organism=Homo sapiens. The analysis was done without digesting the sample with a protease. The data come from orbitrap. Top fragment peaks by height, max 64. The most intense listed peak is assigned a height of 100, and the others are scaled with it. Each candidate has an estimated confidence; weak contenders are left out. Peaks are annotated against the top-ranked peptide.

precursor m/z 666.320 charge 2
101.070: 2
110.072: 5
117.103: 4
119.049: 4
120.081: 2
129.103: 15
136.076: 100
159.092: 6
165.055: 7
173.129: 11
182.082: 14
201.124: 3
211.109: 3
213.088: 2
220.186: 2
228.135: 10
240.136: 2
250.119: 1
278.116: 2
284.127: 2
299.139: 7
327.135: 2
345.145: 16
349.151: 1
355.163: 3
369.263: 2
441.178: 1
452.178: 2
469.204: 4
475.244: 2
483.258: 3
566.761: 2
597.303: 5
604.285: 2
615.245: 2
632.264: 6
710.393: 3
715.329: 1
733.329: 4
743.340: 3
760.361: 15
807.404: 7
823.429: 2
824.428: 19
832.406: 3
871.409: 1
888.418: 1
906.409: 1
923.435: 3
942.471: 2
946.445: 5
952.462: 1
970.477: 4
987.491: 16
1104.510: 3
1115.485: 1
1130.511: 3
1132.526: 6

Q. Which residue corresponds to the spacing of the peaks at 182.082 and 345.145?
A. They sit 163.063 apart, and that matches tyrosine (Y) (residue mass 163.063).

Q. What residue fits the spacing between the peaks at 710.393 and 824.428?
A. gap=114.035; residue=asparagine (N); residue mass=114.043

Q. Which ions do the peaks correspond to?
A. {"y1 +Y": 182.08, "y2 +Y": 345.15, "y9": 1104.51, "b2 +VQ": 228.14, "b7": 710.39, "b8 +N": 824.43, "b9 +Y": 987.49, "y2-H2O": 327.14, "b2-NH3": 211.11, "b8-NH3": 807.40, "int(PD)": 213.09, "int(NY-CO)": 250.12, "int(NY)": 278.12, "int(PDA)": 284.13, "int(ANY)": 349.15, "int(PDAA)": 355.16, "int(NYY)": 441.18, "int(PDAAN)": 469.20, "immonium Q": 101.07, "immonium Y": 136.08}

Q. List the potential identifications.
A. VQKPDAANYYY
Posterior probability: 99%
Other possibilities: none
Probable co-eluting peptide: TVWNVEEHRY/2 at m/z 666.82, with b2 201.12, y3 475.24, y4 604.29, y5 733.33, y7 946.45, y8 1132.53